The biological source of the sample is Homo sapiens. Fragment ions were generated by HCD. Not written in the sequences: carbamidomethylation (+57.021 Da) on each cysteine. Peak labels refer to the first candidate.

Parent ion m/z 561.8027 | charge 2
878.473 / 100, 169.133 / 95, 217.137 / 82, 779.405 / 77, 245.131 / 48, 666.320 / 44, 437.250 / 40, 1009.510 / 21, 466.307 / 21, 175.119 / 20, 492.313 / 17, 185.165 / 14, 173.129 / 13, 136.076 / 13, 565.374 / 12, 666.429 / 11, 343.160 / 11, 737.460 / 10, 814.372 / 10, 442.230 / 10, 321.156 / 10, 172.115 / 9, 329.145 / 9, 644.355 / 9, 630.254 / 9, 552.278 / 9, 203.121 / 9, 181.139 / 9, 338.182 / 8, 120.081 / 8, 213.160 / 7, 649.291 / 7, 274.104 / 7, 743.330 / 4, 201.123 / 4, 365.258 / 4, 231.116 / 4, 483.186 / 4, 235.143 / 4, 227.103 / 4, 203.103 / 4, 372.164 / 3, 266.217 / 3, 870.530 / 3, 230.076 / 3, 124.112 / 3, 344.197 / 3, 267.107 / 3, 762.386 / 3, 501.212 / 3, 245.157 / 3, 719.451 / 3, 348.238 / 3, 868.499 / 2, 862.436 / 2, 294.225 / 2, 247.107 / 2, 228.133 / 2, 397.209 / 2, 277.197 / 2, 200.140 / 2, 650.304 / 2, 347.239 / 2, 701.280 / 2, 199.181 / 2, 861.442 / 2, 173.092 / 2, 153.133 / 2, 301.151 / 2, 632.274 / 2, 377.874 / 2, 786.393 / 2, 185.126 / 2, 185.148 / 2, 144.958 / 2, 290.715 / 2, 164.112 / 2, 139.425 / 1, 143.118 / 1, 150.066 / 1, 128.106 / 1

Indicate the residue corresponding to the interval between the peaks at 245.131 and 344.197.
The observed gap, 99.066, agrees with the residue mass of valine (V), 99.068.

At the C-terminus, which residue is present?
That is arginine (R).

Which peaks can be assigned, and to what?
175.119 [y1+], 338.182 [y2+], 437.250 [y3+], 552.278 [y4+], 666.320 [y5+], 779.405 [y6+], 878.473 [y7+], 1009.510 [y8+], 245.131 [b2+], 344.197 [b3+], 321.156 [y2-NH3+], 649.291 [y5-NH3+], 861.442 [y7-NH3+], 217.137 [a2+], 185.165 [int. VL-CO], 200.140 [int. LN-CO], 203.121 [int. MV-CO], 213.160 [int. VL], 228.133 [int. LN], 230.076 [int. ND], 231.116 [int. MV], 329.145 [int. NDV], 343.160 [int. LND], 442.230 [int. VLND], 136.076 [imm(Y)]

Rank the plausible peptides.
LMVLNDVYR - 0.99